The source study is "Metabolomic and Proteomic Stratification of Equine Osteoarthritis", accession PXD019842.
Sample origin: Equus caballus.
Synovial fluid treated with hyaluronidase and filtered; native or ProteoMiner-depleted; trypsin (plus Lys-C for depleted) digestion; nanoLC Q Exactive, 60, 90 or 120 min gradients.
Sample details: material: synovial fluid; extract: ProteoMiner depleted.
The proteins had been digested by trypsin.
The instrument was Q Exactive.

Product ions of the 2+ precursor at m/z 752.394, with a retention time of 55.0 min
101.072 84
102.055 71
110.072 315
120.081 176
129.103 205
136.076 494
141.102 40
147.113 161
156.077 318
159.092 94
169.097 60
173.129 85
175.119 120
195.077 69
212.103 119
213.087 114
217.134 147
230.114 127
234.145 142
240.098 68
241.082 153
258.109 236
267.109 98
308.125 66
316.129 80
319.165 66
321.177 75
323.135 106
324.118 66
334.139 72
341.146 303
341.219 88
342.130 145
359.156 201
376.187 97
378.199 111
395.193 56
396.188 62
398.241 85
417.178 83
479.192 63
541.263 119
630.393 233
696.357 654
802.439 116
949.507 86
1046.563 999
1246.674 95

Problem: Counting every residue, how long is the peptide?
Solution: Number of residues: 14.

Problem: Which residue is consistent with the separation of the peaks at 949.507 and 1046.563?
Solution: The distance between the peaks is 97.056, which fits the residue mass of proline (P), 97.053.

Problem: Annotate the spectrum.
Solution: y1 at 175.12; y6 at 630.39; y8 at 802.44; y9 at 949.51; y10 at 1046.56; y12 at 1246.67; b2 at 258.11; b3 at 359.16; b2-H2O at 240.10; b2-NH3 at 241.08; b3-H2O at 341.15; b3-NH3 at 342.13; a1 at 101.07; a2 at 230.11; internal PFGD at 417.18; E immonium at 102.06; F immonium at 120.08

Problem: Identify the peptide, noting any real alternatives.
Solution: QETVPFGDAVLATR
Confidence in the match: 0.99

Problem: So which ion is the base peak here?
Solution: It is y10 at m/z 1046.563: the last 10 residues (PFGDAVLATR), charge 1+.

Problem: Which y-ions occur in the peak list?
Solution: y1, y6, y8, y9, y10 and y12.

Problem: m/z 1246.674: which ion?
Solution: The ion y12 gives the peak at m/z 1246.674; it corresponds to the last 12 residues (TVPFGDAVLATR), charge 1+.